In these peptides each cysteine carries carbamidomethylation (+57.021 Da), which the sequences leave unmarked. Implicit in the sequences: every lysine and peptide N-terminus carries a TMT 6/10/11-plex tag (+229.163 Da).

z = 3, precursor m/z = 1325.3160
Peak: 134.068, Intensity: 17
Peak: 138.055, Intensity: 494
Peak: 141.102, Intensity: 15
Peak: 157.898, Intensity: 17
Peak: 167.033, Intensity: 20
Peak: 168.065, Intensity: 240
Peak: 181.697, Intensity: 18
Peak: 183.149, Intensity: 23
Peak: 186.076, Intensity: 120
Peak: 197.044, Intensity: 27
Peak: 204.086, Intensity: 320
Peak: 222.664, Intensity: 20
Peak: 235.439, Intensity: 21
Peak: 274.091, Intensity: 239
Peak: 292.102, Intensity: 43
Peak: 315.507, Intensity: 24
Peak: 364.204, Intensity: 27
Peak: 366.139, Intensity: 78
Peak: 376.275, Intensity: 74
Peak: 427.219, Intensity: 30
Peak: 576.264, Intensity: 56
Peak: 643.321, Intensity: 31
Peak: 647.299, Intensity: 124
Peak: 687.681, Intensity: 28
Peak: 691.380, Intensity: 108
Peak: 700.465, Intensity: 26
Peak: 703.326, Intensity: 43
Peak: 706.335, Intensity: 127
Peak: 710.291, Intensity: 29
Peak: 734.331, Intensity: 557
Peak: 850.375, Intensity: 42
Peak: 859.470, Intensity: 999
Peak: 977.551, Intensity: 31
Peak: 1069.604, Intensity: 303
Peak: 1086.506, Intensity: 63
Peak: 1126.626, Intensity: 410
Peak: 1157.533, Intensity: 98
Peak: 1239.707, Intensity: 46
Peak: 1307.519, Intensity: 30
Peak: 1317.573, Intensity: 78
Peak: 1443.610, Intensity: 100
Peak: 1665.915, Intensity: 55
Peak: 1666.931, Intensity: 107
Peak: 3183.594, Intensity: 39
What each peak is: [(376.28, "y1"), (427.22, "int(PSLE)"), (576.26, "b3"), (647.30, "b4"), (691.38, "y4"), (706.34, "a5"), (734.33, "b5"), (859.47, "y6"), (1069.60, "y8"), (1086.51, "b9"), (1126.63, "y9"), (1157.53, "b10"), (1239.71, "y10"), (1317.57, "b11"), (1443.61, "b13-H3PO4"), (1665.92, "y14"), (1666.93, "y14 13C")]
Best candidate: CGEASPPSAACGS(ph)PASQLVATPSLELGPIPAGEEK (prob. 65%); alternatively CGEASPPSAACGSPASQLVAT(ph)PSLELGPIPAGEEK (prob. 15%); alternatively CGEASPPSAACGSPAS(ph)QLVATPSLELGPIPAGEEK (prob. 5%)
From protein: Microtubule-associated protein 1S (MAP1S, Q66K74); Taxon: Homo sapiens

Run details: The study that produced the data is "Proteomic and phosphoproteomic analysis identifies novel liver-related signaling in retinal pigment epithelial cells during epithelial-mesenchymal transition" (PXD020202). Source organism: Homo sapiens. Sample details: strain: hiPSC-derived retinal pigment epithelium (from IMR-90 fibroblast iPSCs); material: cells. Proteolysis: trypsin. Instrument of acquisition: Q Exactive. Fragment m/z values are singly charged equivalents where a charge could be assigned, and as recorded otherwise.